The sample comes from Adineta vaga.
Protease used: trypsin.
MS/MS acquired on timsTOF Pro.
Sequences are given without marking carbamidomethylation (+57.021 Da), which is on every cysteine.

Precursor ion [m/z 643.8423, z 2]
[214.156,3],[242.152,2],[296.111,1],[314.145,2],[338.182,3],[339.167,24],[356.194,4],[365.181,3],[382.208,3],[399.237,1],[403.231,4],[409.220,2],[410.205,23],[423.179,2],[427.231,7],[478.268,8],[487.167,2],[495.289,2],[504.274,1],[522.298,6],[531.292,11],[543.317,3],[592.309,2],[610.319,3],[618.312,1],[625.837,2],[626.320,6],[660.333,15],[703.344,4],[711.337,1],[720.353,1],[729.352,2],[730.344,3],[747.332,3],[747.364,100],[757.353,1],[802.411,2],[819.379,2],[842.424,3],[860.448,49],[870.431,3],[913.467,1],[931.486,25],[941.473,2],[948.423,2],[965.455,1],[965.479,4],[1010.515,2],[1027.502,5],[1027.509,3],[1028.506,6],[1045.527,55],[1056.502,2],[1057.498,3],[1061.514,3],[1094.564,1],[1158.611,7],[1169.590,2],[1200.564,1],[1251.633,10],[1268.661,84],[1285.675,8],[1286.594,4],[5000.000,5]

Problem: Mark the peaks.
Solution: [(747.364, "y6"), (860.448, "y7"), (410.205, "b4-17"), (660.333, "y5"), (531.292, "y4"), (478.268, "y8-18(2+)"), (427.231, "b4"), (1158.611, "y10"), (403.231, "y3"), (214.156, "internal QI-28"), (730.344, "y6-17"), (365.181, "y6-18(2+)"), (610.319, "b6-17"), (729.352, "y6-18"), (409.220, "b4-18"), (242.152, "internal QI"), (314.145, "b3"), (399.237, "a4")]

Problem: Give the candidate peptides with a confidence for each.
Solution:
1. QNALLSEQIDR [very strong, 99%]
Another precursor seems to contribute: YCYVCPDIAK (2+), giving b3 487.167, y5 543.317, y6 703.344, y7 802.411, y8 965.479